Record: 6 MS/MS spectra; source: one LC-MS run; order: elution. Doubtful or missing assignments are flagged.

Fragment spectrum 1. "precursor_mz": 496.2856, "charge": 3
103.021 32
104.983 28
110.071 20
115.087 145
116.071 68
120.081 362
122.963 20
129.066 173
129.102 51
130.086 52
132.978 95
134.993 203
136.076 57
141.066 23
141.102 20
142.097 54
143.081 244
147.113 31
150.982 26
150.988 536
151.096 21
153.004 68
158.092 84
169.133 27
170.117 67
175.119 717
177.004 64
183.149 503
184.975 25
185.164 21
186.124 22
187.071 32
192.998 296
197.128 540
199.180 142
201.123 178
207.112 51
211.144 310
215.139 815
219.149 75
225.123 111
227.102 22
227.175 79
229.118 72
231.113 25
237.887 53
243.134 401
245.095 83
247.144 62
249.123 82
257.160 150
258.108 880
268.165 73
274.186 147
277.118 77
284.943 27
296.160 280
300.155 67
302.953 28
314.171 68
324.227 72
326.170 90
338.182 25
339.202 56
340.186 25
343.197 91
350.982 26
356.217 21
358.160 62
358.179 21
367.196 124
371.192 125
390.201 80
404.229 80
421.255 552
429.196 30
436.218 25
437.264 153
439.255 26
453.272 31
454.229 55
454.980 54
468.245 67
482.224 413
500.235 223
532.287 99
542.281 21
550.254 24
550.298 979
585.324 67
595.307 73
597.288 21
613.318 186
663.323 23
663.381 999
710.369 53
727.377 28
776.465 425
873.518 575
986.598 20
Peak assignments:
175.119  y1 +R
274.186  y2 +V
421.255  y3 +F
550.298  y4 +E
663.381  y5 +L
776.465  y6 +L
873.518  y7 +P
437.264  y7 2+
986.598  y8 +L
243.134  b2 +EI
314.171  b3 +A
500.235  b5 +AD
613.318  b6 +L
710.369  b7 +P
158.092  y1-NH3
257.160  y2-NH3
404.229  y3-NH3
532.287  y4-H2O
225.123  b2-H2O
296.160  b3-H2O
367.196  b4-H2O
482.224  b5-H2O
595.307  b6-H2O
215.139  a2
585.324  a6
115.087  int AA-CO
143.081  int AA
183.149  int LP-CO
187.071  int AD
199.180  int LL-CO
201.123  int DL-CO
211.144  int LP
219.149  int FV-CO
227.175  int LL
229.118  int DL
247.144  int FV
249.123  int EF-CO
258.108  int AAD
277.118  int EF
300.155  int ADL
324.227  int LPL
326.170  int DLP
356.217  int LLE
371.192  int IAAD
390.201  int LEF
439.255  int DLPL
453.272  int PLLE
120.081  imm. F
Top hit: EIAADLPLLEFVR via the M+1 peak
Est. probability: 99%
Modifications: none; Monoisotopic mass: 1484.8239 Da; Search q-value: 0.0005; Protein match: 2Fe-2S iron-sulfur cluster-binding domain protein (cutS, C7GE77); Species: Roseburia intestinalis

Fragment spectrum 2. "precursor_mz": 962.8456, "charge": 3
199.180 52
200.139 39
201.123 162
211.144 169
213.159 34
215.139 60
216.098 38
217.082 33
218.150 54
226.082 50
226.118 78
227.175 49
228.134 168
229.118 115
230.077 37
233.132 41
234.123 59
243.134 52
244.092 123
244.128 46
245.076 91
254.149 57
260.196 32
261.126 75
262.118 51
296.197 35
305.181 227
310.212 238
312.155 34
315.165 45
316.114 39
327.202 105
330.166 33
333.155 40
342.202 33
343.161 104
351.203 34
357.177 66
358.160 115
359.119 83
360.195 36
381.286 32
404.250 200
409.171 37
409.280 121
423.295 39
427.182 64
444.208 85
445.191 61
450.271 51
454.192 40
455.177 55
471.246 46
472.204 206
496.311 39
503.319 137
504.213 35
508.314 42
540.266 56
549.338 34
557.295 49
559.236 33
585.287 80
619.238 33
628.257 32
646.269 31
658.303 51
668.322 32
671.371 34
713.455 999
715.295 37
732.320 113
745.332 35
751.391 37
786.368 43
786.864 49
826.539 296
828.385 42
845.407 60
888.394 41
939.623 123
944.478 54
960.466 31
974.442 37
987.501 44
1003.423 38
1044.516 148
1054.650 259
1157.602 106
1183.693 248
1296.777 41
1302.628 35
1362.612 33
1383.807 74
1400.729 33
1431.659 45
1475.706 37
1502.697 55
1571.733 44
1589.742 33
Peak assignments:
218.150  y2 +AK
305.181  y3 +S
404.250  y4 +V
503.319  y5 +V
713.455  y7 +PL
826.539  y8 +L
939.623  y9 +L
1054.650  y10 +D
1183.693  y11 +E
1296.777  y12 +L
1383.807  y13 +S
229.118  b2 +LD
343.161  b3 +N
472.204  b4 +E
585.287  b5 +I
732.320  b6 +M[+15.9949]
845.407  b7 +I
944.478  b8 +V
1302.628  b11 +DKD
1431.659  b12 +E
1502.697  b13 +A
1589.742  b14 +S
200.139  y2-H2O
454.192  b4-H2O
455.177  b4-NH3
668.322  b6-CH4SO
715.295  b6-NH3
828.385  b7-NH3
1571.733  b14-H2O
786.368  b14-H2O 2+
786.864  b14-NH3 2+
201.123  a2
315.165  a3
444.208  a4
557.295  a5
199.180  int LL-CO
211.144  int LP
213.159  int IV
215.139  int EI-CO
216.098  int NE-CO
217.082  int DE-CO
226.082  int NE-H2O
227.175  int LL
230.077  int DN
233.132  int IM[+15.9949]-CO
243.134  int EI
244.092  int NE
244.128  int DK
245.076  int DE
261.126  int IM[+15.9949]
310.212  int PLV
312.155  int SLE-H2O
316.114  int DEA
330.166  int SLE
342.202  int DLL
357.177  int NEI
358.160  int LED
359.119  int DNE
360.195  int M[+15.9949]IV
409.280  int PLVV
423.295  int LPLV
445.191  int SLED
471.246  int LEDL
496.311  int PLVVS
504.213  int NEIM[+15.9949]
Top hit: LDNEIM[+15.9949]IVDKDEASLEDLLPLVVSAK via the M+1 peak
Est. probability: 99%
Modifications: oxidation on M6; Monoisotopic mass: 2884.4991 Da; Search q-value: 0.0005; Protein match: Ktr system potassium uptake protein A (ktrA, C7G7C0); Species: Roseburia intestinalis

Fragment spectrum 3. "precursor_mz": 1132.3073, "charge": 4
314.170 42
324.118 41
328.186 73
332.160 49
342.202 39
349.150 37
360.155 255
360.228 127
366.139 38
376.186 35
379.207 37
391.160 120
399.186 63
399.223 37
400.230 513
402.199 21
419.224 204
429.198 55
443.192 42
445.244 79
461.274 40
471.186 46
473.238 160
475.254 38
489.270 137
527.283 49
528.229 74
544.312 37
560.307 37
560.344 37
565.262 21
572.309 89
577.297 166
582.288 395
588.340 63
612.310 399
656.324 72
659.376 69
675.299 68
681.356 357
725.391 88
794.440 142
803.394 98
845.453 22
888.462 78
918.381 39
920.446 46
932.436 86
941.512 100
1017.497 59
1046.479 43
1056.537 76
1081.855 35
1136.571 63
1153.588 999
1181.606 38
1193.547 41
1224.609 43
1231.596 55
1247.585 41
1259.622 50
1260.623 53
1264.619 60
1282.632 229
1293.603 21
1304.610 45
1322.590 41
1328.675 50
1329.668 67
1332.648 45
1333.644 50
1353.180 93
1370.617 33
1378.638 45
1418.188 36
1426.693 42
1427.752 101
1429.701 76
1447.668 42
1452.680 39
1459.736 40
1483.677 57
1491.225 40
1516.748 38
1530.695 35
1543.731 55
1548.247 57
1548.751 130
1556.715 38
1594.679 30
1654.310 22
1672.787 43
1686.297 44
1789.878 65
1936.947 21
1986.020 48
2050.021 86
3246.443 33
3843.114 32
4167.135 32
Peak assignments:
419.224  y4
582.288  y5 +Y
681.356  y6 +V
794.440  y7 +I
941.512  y8 +F
1056.537  y9 +D
1153.588  y10 +P
577.297  y10 2+
1282.632  y11 +E
1429.701  y12 +F
1543.731  y13 +N
1672.787  y14 +E
360.228  b3 +FIV
489.270  b4 +E
588.340  b5 +V
659.376  b6 +A
845.453  b7 +W
1181.606  b10 +QAH
1328.675  b11 +F
1427.752  b12 +V
1789.878  b15 +TNM[+15.9949]
1936.947  b16 +F
2050.021  b17 +I
1353.180  b23 2+
1426.693  b24 2+ +F
1491.225  b25 2+ +E
1548.247  b26 2+ +N
1686.297  b28 2+ +FE
402.199  y4-NH3
565.262  y5-NH3
1136.571  y10-NH3
1264.619  y11-H2O
656.324  b11-NH3 2+
1986.020  b17-CH4SO
1418.188  b24-NH3 2+
461.274  a4
560.344  a5
328.186  int VEV
342.202  int IVE
349.150  int YNA
360.155  int PDF
376.186  int DFI
391.160  int FEN
399.186  int PTAE
399.223  int VEVA
473.238  int PDFI
475.254  int DFIV
528.229  int PTAEE
572.309  int PDFIV
675.299  int PTAEEF
1329.668  b11 isotope
1548.751  b26 2+ isotope
Top hit: FIVEVAWQAHFVTNM[+15.9949]FIKPTAEEFENFEPDFIVYNASK via the M+2 peak
Est. probability: 98%
Modifications: oxidation on M15; Monoisotopic mass: 4523.1824 Da; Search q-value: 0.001; Protein match: Phosphoenolpyruvate carboxykinase (ATP) (pckA, C7GDF5); Species: Roseburia intestinalis

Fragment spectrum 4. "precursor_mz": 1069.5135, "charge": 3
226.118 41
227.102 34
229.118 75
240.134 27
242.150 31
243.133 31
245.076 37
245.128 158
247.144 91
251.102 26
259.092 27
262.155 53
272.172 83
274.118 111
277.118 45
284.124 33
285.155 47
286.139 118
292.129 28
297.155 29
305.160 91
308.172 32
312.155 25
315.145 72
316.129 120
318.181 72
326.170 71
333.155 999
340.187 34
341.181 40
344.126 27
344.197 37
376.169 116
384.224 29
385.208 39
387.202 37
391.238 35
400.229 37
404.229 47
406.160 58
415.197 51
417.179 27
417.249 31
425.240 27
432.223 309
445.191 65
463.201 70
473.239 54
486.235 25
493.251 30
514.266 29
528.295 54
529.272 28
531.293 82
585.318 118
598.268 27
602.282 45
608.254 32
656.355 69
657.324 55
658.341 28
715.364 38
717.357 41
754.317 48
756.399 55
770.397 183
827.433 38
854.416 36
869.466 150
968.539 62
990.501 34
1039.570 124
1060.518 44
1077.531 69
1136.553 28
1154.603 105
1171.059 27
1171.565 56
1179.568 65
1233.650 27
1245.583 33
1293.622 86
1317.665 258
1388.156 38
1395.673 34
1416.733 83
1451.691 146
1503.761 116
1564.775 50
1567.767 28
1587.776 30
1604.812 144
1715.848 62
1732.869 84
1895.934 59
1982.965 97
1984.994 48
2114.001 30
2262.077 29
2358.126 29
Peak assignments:
391.238  y3 +LMK
528.295  y4 +H
585.318  y5 +G
656.355  y6 +A
770.397  y7 +N
869.466  y8 +V
968.539  y9 +V
1039.570  y10 +A
1154.603  y11 +D
1317.665  y12 +Y
1416.733  y13 +V
1503.761  y14 +S
1604.812  y15 +T
1732.869  y16 +Q
1895.934  y17 +Y
1982.965  y18 +S
2114.001  y19 +M
2358.126  y21 +PF
1179.568  y21 2+
333.155  b3 +NAF
432.223  b4 +V
531.293  b5 +V
717.357  b7 +AD
1587.776  y15-NH3
1715.848  y16-NH3
1171.059  y21-NH3 2+
315.145  b3-H2O
316.129  b3-NH3
415.197  b4-NH3
514.266  b5-NH3
305.160  a3
404.229  a4
245.128  int PF
247.144  int FV
251.102  int SY
285.155  int VNA
286.139  int VAD
292.129  int YQ
308.172  int GHL
318.181  int AFV
344.126  int DMP
376.169  int MPF
384.224  int AVVN
385.208  int VVAD
417.179  int VADM
417.249  int AFVV
463.201  int PFMS
1171.565  y21-NH3 2+ isotope
Top hit: NAFVVADMPFMSYQTSVYDAVVNAGHLMK via the M+1 peak
Est. probability: 99%
Modifications: none; Monoisotopic mass: 3204.5082 Da; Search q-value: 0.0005; Protein match: 3-methyl-2-oxobutanoate hydroxymethyltransferase (panB, C7GCJ1); Species: Roseburia intestinalis

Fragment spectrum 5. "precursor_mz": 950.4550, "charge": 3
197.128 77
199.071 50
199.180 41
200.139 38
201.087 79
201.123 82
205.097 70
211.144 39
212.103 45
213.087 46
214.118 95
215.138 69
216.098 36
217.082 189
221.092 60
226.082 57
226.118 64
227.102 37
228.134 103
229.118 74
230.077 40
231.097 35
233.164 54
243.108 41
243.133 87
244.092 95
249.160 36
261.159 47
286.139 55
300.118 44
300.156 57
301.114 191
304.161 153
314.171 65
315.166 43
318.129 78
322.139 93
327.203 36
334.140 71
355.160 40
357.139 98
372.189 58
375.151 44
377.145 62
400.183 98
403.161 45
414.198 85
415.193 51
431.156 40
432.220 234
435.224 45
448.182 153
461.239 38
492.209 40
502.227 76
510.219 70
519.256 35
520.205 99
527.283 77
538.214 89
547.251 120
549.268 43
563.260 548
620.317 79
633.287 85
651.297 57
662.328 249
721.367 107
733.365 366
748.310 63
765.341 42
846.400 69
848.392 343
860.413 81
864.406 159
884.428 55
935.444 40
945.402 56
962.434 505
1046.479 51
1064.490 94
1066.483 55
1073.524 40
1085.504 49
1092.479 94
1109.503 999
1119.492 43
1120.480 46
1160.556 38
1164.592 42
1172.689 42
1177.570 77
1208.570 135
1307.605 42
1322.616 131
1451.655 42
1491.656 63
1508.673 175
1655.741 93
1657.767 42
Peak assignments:
304.161  y2 +ER
432.220  y3 +Q
217.082  b2 +SE
318.129  b3 +T
375.151  b4 +G
538.214  b5 +Y
651.297  b6 +L
765.341  b7 +N
864.406  b8 +V
935.444  b9 +A
1064.490  b10 +E
1177.570  b11 +I
415.193  y3-NH3
199.071  b2-H2O
300.118  b3-H2O
357.139  b4-H2O
520.205  b5-H2O
633.287  b6-H2O
748.310  b7-NH3
846.400  b8-H2O
1046.479  b10-H2O
1160.556  b11-NH3
1307.605  b12-NH3
510.219  a5
286.139  int DAV
300.156  int VAE
301.114  int GEN
314.171  int AEI
322.139  int TGY
327.203  int LNV
334.140  int FGE
377.145  int FND
400.183  int GENV
414.198  int NVAE
435.224  int TGYL
448.182  int FGEN
461.239  int AEIF
Top hit: SETGYLNVAEIFGENVFNDAVM[+15.9949]QER via the M+1 peak
Est. probability: 75%
Other candidates: SETGYLNVAEIFGENVFN[+0.9840]DAVM[+15.9949]QER (5%); SETGYLNVAEIFGEN[+0.9840]VFNDAVM[+15.9949]QER (5%)
The 1 Da shift has two readings: isotope or deamidation.
Protein match: Glutamate--ammonia ligase, catalytic domain protein (glnA, C7G5D7); Species: Roseburia intestinalis

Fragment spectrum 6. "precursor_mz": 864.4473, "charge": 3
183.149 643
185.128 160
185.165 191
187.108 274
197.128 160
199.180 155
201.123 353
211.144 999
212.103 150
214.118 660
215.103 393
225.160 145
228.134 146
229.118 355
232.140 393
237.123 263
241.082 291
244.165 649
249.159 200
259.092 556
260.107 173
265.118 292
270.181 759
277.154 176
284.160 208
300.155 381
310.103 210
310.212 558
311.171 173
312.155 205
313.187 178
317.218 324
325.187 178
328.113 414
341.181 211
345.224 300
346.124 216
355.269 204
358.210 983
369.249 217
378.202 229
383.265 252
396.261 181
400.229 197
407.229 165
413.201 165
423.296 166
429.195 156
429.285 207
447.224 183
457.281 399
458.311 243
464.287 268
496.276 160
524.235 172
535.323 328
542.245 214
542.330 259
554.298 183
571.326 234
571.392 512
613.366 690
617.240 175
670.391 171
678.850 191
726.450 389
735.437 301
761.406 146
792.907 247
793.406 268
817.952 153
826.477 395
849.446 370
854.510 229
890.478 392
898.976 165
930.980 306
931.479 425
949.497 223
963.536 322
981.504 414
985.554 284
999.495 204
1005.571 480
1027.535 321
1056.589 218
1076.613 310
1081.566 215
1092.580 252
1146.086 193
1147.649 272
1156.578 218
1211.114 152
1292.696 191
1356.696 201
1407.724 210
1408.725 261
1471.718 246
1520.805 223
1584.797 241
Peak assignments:
232.140  y2 +GR
345.224  y3 +L
458.311  y4 +L
571.392  y5 +I
890.478  y8 +GM[+15.9949]D
1027.535  y9 +H
1156.578  y10 +E
1356.696  y12 +SL
678.850  y12 2+
1471.718  y13 +D
1584.797  y14 +L
792.907  y14 2+
849.446  y15 2+ +I
930.980  y16 2+ +Y
981.504  y17 2+ +T
1081.566  y19 2+ +SL
1146.086  y20 2+ +E
300.155  b3 +AVE
429.195  b4 +E
826.477  y8-CH4SO
963.536  y9-CH4SO
1092.580  y10-CH4SO
1292.696  y12-CH4SO
1407.724  y13-CH4SO
1520.805  y14-CH4SO
898.976  y16-CH4SO 2+
793.406  y14 2+ isotope
931.479  y16 2+ isotope
1408.725  y13-CH4SO isotope
Top hit: AVEESLTYILDSLEHGM[+15.9949]DILLGR via the M+1 peak
Est. probability: 99%
Modifications: oxidation on M17; Monoisotopic mass: 2589.2996 Da; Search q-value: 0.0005; Protein match: Molybdenum cofactor synthesis domain protein (mog, C7GB17); Species: Roseburia intestinalis

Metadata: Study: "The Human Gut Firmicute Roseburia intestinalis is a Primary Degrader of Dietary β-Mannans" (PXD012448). This sample is of Roseburia intestinalis L1-82 origin. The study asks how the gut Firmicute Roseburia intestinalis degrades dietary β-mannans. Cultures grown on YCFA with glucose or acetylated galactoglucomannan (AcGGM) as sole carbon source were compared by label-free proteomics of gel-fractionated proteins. Digestion enzyme: trypsin. Which instrument and fragmentation? Q Exactive and HCD.